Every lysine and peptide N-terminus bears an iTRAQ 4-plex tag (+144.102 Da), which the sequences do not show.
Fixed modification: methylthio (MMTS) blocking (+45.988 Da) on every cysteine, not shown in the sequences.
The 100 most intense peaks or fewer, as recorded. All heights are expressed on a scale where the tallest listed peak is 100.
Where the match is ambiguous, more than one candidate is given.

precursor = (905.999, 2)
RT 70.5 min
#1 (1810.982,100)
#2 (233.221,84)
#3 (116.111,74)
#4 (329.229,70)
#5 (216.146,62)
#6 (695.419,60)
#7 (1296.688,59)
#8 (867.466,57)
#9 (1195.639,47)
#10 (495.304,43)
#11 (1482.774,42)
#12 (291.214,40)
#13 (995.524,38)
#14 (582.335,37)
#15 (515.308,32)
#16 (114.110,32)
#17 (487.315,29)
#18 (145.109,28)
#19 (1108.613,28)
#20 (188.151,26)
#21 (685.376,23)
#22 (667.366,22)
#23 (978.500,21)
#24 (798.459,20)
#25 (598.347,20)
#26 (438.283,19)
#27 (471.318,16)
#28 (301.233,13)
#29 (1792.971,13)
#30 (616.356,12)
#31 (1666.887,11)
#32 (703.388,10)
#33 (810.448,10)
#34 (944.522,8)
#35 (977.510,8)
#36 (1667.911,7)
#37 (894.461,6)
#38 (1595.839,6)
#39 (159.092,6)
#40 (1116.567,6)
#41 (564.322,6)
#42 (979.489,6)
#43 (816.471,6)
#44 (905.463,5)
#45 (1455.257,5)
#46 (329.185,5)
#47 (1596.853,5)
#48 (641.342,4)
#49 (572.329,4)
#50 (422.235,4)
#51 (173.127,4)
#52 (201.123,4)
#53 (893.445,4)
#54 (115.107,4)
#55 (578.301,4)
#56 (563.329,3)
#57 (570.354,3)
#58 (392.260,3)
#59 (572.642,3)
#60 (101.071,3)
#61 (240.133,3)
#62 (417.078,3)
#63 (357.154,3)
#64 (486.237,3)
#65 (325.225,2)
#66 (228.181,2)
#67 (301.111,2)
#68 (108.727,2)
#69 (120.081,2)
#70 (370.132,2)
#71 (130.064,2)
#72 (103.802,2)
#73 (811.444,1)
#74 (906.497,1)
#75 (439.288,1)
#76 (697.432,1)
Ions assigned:
| m/z | ion |
|---|---|
| 291.214 | y1 |
| 438.283 | y2 |
| 495.304 | y3 |
| 582.335 | y4 |
| 695.419 | y5 |
| 810.448 | y6 |
| 867.466 | y7 |
| 995.524 | y8 |
| 1108.613 | y9 |
| 1195.639 | y10 |
| 1296.688 | y11 |
| 1482.774 | y12 |
| 1595.839 | y13 |
| 216.146 | b1 |
| 329.229 | b2 |
| 515.308 | b3 |
| 616.356 | b4 |
| 703.388 | b5 |
| 816.471 | b6 |
| 944.522 | b7 |
| 564.322 | y4-H2O |
| 977.510 | y8-H2O |
| 978.500 | y8-NH3 |
| 598.347 | b4-H2O |
| 685.376 | b5-H2O |
| 798.459 | b6-H2O |
| 188.151 | a1 |
| 301.233 | a2 |
| 487.315 | a3 |
| 1810.982 | prec |
| 173.127 | SI-CO internal |
| 201.123 | SI internal |
| 301.111 | QGD internal |
| 101.071 | Q immonium |
| 120.081 | F immonium |
| 159.092 | W immonium |
| 145.109 | intact tag |
| 114.110 | reporter |
| 115.107 | reporter |
| 116.111 | reporter |
| 439.288 | y2 isotope |
| 811.444 | y6 isotope |
| 1596.853 | y13 isotope |
Possible peptides:
  AIWTSIQGDLSGFK (very strong, 99%)
Modifications: only the fixed ones
Calculated mass: 1809.9869 Da
Explained intensity: 82%
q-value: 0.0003
Residues whose order the peaks leave open: none

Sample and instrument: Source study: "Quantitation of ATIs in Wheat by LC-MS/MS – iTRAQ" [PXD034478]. Species in the dataset: Triticum aestivum and Triticum turgidum subsp. durum. Sample details: material: wholemeal flour (grain); extract: total extractable protein (50% 1-propanol, Tris-HCl, DTT), tryptic peptides; itraq mix: control cultivar (114, 116) and ATI-silenced line (115, 117). Proteins were cut into peptides with trypsin. Which instrument? Q Exactive HF.